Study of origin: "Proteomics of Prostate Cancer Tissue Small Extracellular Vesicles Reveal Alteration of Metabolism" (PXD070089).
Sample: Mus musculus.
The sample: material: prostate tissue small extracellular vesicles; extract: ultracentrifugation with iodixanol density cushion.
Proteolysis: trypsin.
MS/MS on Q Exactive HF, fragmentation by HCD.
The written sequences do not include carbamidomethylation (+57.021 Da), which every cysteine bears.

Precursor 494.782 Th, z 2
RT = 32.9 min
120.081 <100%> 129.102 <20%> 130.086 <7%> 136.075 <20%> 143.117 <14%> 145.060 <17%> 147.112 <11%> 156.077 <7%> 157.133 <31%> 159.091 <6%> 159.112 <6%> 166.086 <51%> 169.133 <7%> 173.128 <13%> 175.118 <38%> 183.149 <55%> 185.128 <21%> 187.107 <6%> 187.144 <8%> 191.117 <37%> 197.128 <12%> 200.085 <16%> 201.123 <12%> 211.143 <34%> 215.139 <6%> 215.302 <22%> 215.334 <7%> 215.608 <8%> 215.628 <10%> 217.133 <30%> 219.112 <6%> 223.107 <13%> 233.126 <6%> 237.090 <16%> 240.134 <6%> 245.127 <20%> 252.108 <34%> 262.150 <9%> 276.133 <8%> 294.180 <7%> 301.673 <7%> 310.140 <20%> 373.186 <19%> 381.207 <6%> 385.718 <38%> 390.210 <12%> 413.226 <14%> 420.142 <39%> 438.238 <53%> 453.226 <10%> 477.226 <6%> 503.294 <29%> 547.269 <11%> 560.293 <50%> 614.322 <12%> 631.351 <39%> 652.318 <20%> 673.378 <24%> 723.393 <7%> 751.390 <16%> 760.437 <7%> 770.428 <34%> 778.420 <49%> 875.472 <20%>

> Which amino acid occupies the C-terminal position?
R, arginine.

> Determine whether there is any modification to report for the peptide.
No, nothing to report.

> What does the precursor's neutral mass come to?
The value is 987.549 Da, the product of (m/z − 1.00728) and 2.

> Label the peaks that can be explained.
120.081 is imm F | 175.118 is y1 | 183.149 is a2 | 211.143 is b2 | 245.127 is y2-NH3 | 262.150 is y2 | 373.186 is y3-NH3 | 390.210 is y3 | 438.238 is y7 2+ | 503.294 is y4 | 614.322 is y5-NH3 | 631.351 is y5 | 778.420 is y6 | 875.472 is y7

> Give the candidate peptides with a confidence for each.
LPFQLQSR (very strong)